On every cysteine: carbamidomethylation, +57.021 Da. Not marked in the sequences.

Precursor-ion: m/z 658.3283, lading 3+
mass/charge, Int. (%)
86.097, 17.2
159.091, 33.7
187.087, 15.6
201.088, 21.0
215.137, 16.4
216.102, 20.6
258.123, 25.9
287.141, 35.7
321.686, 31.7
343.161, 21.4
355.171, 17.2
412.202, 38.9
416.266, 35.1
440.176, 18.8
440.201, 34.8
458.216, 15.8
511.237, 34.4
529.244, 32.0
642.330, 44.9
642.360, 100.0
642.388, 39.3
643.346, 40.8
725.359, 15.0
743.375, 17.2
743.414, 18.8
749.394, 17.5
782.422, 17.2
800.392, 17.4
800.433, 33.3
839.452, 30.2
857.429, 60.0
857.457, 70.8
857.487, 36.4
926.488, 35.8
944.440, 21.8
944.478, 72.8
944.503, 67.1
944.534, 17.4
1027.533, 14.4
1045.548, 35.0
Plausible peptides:
- EAAWAITNATSGGTPEQIR	99%
Modified residues: none | Precursor error: -1.0 ppm | Explained intensity: 67% | Backbone bonds with an ion: 13 of 18 | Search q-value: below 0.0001 | Observed mass: 1971.963 Da | Order not shown by the fragments: E1-A2, A3-W4, P15-E16, Q17-R19
Annotated peaks: y3 416.27 | y5 642.36 | y5^2 321.69 | y6 743.41 | y7 800.43 | y8 857.46 | y9 944.48 | y10 1045.55 | b2 201.09 | b4 458.22 | b5 529.24 | b6 642.33 | b7 743.38 | b8 857.43 | y7-18 782.42 | y8-18 839.45 | y9-18 926.49 | y10-18 1027.53 | y15-18^2 749.39 | b4-18 440.20 | b5-18 511.24 | b7-18 725.36 | int. TN 216.10 | immonium L/I 86.10 | immonium W 159.09

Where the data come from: Taxonomy: Homo sapiens. Experimental condition: material: induced pluripotent stem cells; strain: 32R1-P32. Proteolysis was carried out with trypsin. Run on TripleTOF 5600.